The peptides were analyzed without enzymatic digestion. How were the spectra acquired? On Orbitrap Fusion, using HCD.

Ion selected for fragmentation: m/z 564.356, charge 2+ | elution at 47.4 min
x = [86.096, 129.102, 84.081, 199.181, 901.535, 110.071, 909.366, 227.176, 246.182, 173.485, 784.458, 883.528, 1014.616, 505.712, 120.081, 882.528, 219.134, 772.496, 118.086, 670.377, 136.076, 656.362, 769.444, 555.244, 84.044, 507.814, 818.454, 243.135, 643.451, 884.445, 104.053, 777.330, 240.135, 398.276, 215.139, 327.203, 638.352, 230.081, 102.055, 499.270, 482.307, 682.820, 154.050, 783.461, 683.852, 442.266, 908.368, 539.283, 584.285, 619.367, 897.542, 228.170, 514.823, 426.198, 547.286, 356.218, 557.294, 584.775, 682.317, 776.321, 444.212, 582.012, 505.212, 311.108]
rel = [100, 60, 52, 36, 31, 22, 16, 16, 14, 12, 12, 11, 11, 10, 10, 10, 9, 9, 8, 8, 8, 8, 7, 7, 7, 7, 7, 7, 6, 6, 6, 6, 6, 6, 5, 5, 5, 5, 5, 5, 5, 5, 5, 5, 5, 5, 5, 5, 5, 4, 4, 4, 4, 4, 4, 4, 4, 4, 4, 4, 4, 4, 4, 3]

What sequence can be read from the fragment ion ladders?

The precursor ion (m/z 564.356, charge 2+) has a neutral mass of 1126.697 Da.

y series, read from the C-terminus, beginning at water plus a proton (19.018):
y1 118.086: +99.068 = V
y2 246.182: +128.096 = K
y 772.496: +526.314 = an open gap
y 901.535: +129.039 = E
y 1014.616: +113.081 = L/I
Step from the final y ion to the whole peptide (MH+): 113.09 = L/I

Stepping through the b ions from the N-terminus, beginning from a proton (1.007):
b2 227.176: +226.169 = perhaps L/I + L/I
b3 356.218: +129.042 = E
b 670.377: +314.159 = a gap, perhaps K + W
b 769.444: +99.067 = V
b 882.528: +113.084 = L/I
End of the b ladder to MH+ - H2O: 227.17 = a gap, perhaps K + V

Combined: LLE[314.159 Da]VLKV. These steps give only the mass of each gap. Any L could be I.

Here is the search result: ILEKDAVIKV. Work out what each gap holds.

KDA accounts for the 314.159 gap (calc. 314.159).
Calculated mass 1126.696 Da; observed 1126.697 Da.

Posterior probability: 0.99
Peak assignments: 84.044 [imm(E-H2O)] | 84.081 [imm(K-NH3)] | 86.096 [imm(L/I)] | 102.055 [imm(E)] | 118.086 [y_1] | 199.181 [a_2] | 215.139 [internal-LE-CO] | 227.176 [b_2] | 228.170 [y_2-H2O] | 243.135 [internal-LE] | 246.182 [y_2] | 356.218 [b_3] | 442.266 [y_8-H2O++] | 444.212 [internal-EKDA] | 507.814 [y_9++] | 670.377 [b_6] | 769.444 [b_7] | 772.496 [y_7] | 882.528 [b_8] | 883.528 [y_8-H2O] | 901.535 [y_8] | 1014.616 [y_9]